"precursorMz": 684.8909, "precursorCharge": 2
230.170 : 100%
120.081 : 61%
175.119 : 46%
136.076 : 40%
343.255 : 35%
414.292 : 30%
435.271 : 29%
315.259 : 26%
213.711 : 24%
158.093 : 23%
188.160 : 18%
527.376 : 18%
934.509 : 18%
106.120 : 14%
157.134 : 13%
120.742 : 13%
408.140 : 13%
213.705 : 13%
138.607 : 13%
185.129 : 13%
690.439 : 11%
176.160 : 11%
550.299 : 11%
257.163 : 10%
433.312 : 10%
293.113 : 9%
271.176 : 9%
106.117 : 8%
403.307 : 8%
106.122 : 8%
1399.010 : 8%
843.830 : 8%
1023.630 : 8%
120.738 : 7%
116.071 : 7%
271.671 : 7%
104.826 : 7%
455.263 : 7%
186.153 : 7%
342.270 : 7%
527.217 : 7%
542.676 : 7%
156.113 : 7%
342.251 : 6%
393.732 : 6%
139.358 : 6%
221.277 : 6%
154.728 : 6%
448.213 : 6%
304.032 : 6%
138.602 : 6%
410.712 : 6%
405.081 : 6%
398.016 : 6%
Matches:
#1 [TMT6plex]-IAIYEDFLR - 0.99
Modified residues: a TMT 6/10/11-plex tag on the N-terminus; Elemental formula: C62[13C]4H102N13[15N]O17; Calculated mass: 1367.7652 Da; Explained intensity: 62%; Bond coverage: 7 of 8; Species: Drosophila melanogaster; Measured neutral mass: 1367.767 Da; Order taken from the database: F7-L8
Annotated peaks: 175.119 y1, 435.271 y3, 550.299 y4, 343.255 b1, 414.292 b2, 527.376 b3, 690.439 b4, 934.509 b6, 158.093 y1-NH3, 271.176 y2-NH3, 315.259 a1, 157.134 AI-CO internal, 185.129 AI internal, 293.113 YE internal, 408.140 YED internal, 120.081 Imm-F, 136.076 Imm-Y, 230.170 tag ion

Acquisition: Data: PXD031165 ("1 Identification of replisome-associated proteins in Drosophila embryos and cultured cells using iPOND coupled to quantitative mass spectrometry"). Source species: Drosophila melanogaster. Peptides were produced with trypsin as the protease. The experiment used HCD for fragmentation.